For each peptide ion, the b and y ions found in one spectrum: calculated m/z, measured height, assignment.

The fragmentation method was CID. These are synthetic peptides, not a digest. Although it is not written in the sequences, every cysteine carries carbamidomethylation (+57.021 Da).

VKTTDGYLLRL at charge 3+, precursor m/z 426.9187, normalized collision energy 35
132.102 20 y_1
201.147 40 y_3++
228.171 30 b_2
257.689 340 y_4++
273.150 20 b_5++
288.203 150 y_2
301.661 10 b_6++
339.221 70 y_5++
367.732 40 y_6++
383.193 400 b_7++
401.287 999 y_3
439.735 150 b_8++
496.277 40 b_9++
514.371 669 y_4
526.293 60 y_9++
545.293 60 b_5
574.327 100 b_10++
590.340 70 y_10++
602.314 50 b_6
677.434 20 y_5
734.456 20 y_6
765.378 190 b_7
878.462 20 b_8

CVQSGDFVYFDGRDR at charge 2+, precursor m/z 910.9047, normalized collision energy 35
260.106 10 b_2
290.146 30 y_2
388.165 160 b_3
464.717 30 y_7++
475.197 30 b_4
503.268 420 y_4
514.251 30 y_8++
532.218 10 b_5
587.786 999 y_9++
618.295 20 y_5
645.299 50 y_10++
647.245 220 b_6
673.810 50 y_11++
717.326 80 y_12++
765.364 60 y_6
766.335 30 b_13++
781.355 60 y_13++
794.314 90 b_7
830.889 60 y_14++
893.382 519 b_8
928.427 40 y_7
1027.496 20 y_8
1056.446 90 b_9
1174.564 290 y_9
1203.514 30 b_10
1318.541 220 b_11
1531.663 40 b_13
1646.690 430 b_14

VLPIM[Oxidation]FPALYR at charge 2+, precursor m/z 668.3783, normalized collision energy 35
562.302 999 y_9++
619.356 30 y_5
766.425 20 y_6
913.460 20 y_7
1123.597 40 y_9

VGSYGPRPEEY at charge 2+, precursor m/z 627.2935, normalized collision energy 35
182.081 30 y_1
244.129 40 b_3
311.124 30 y_2
347.164 20 y_5++
359.188 20 b_7++
395.690 10 y_6++
407.193 30 b_4
424.201 20 y_7++
464.214 70 b_5
472.235 30 b_9++
505.733 70 y_8++
537.219 999 y_4
549.249 150 y_9++
561.267 50 b_6
577.759 110 y_10++
693.320 30 y_5
717.368 270 b_7
790.373 430 y_6
847.394 500 y_7
943.463 110 b_9
1010.458 100 y_8
1072.506 110 b_10
1097.490 60 y_9
1154.511 70 y_10

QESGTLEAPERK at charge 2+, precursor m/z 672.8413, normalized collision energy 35
258.108 80 b_2
303.214 270 y_2
345.140 30 b_3
402.162 30 b_4
421.740 10 y_7++
432.257 30 y_3
472.264 100 y_8++
500.775 40 y_9++
503.210 20 b_5
529.309 689 y_4
544.291 589 y_10++
599.789 380 b_11++
600.346 999 y_5
608.812 110 y_11++
616.294 50 b_6
729.389 440 y_6
745.336 90 b_7
816.373 90 b_8
842.473 210 y_7
943.521 50 y_8
1000.542 90 y_9
1042.469 120 b_10
1087.574 290 y_10
1198.570 30 b_11
1216.617 20 y_11

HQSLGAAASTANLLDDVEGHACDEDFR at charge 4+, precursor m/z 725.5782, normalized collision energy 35
322.187 80 y_2
333.172 80 b_7++
368.690 120 b_8++
369.482 60 y_9+++
412.206 40 b_9++
498.249 40 b_11++
523.262 20 b_5
525.209 20 y_8++
553.720 60 y_9++
555.270 60 b_12++
566.257 20 y_4
594.299 240 b_6
597.593 40 y_15+++
611.812 300 b_13++
618.241 40 y_10++
635.607 40 y_16+++
659.287 160 y_17+++
665.337 180 b_7
667.775 40 y_11++
668.354 160 b_14++
681.284 40 y_5
687.000 60 b_21+++
692.969 60 y_18+++
736.374 100 b_8
740.343 20 b_22+++
745.659 40 y_20+++
769.338 40 y_21+++
782.802 519 y_13++
783.381 80 b_16++
823.406 40 b_9
839.344 999 y_14++
841.315 40 y_6
860.042 20 b_25+++
895.886 160 y_15++
897.437 100 b_18++
909.065 20 b_26+++
925.948 20 b_19++
952.908 639 y_16++
988.426 400 y_17++
1029.996 40 b_21++
1038.950 160 y_18++
1082.466 140 y_19++
1109.533 40 b_12
1110.011 40 b_22++
1117.985 40 y_20++

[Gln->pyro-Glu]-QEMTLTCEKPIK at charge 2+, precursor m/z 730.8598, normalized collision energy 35
241.082 30 b_2
260.197 40 y_2
357.250 420 y_3
372.122 160 b_3
387.713 30 y_6++
438.236 90 y_7++
473.170 360 b_4
485.345 280 y_4
494.778 100 y_8++
545.302 120 y_9++
586.254 150 b_5
601.265 110 b_10++
610.823 290 y_10++
614.387 150 y_5
657.807 60 b_11++
675.344 30 y_11++
687.302 899 b_6
774.418 470 y_6
847.332 20 b_7
875.466 999 y_7
976.375 60 b_8
988.550 310 y_8
1089.597 90 y_9
1104.470 10 b_9
1201.523 20 b_10
1314.607 170 b_11

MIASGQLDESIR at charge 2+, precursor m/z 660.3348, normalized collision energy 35
245.132 180 b_2
288.203 40 y_2
316.169 120 b_3
375.235 170 y_3
403.201 80 b_4
430.727 130 y_7++
459.238 50 y_8++
460.222 100 b_5
502.754 40 y_9++
504.278 180 y_4
538.273 400 y_10++
588.281 130 b_6
594.815 70 y_11++
619.305 420 y_5
701.365 110 b_7
732.389 430 y_6
816.392 100 b_8
860.447 280 y_7
917.469 460 y_8
945.435 80 b_9
1004.501 539 y_9
1032.467 40 b_10
1075.538 999 y_10
1145.551 60 b_11
1188.622 10 y_11